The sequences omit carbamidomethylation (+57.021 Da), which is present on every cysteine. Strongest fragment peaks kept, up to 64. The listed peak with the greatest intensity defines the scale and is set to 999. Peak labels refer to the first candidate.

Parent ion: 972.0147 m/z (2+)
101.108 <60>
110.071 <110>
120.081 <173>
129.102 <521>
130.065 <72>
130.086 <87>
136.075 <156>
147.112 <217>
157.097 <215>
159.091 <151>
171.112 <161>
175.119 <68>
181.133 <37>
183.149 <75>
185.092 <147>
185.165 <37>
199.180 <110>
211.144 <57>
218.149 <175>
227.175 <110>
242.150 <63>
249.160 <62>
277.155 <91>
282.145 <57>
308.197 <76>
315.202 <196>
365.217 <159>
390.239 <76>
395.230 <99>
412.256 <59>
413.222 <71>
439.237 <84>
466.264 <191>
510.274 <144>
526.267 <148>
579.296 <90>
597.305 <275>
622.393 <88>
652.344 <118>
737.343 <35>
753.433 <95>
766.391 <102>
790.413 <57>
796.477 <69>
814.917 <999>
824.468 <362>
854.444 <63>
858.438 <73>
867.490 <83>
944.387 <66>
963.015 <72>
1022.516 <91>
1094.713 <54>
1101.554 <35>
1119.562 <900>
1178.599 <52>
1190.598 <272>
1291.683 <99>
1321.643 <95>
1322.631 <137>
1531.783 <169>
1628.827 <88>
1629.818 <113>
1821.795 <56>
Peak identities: 147.112 is y1 | 218.149 is y2 | 365.217 is y3 | 466.264 is y4 | 652.344 is y5 | 1022.516 is y8 | 1119.562 is y9 | 1190.598 is y10 | 1321.643 is y11 | 1531.783 is y13 | 766.391 is y13^2 | 1628.827 is y14 | 814.917 is y14^2 | 858.438 is y15^2 | 315.202 is b3 | 412.256 is b4 | 622.393 is b6 | 753.433 is b7 | 824.468 is b8 | 1178.599 is b11 | 1291.683 is b12 | 129.102 is y1-H2O | 130.086 is y1-NH3 | 1101.554 is y9-H2O | 211.144 is b2-NH3 | 395.230 is b4-NH3 | 854.444 is b15-H2O^2 | 101.108 is a1 | 796.477 is a8 | 963.015 is precursor-H2O^2 | 157.097 is internal-SP-CO | 185.092 is internal-SP | 282.145 is internal-SPP | 308.197 is internal-PPL | 413.222 is internal-PLMA | 439.237 is internal-PPLM | 510.274 is internal-PPLMA | 120.081 is Imm-F | 159.091 is Imm-W | 1629.818 is y14 iso1
Ranking:
* KVSPPLMAPPCIWTFAK 0.99
Chemical formula: C92H143N21O21S2 | Monoisotopic mass: 1942.0209 Da | Backbone bonds with an ion: 13 of 16 | Organism: Homo sapiens | Observed mass: 1942.015 Da

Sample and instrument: The sample was obtained from Homo sapiens. Sample conditions: method: strong cation exchange fractionation; extract: strong cation exchange peptide fraction; fraction: SCX fraction X. Proteins were cut into peptides with trypsin. Fragmentation was done with HCD.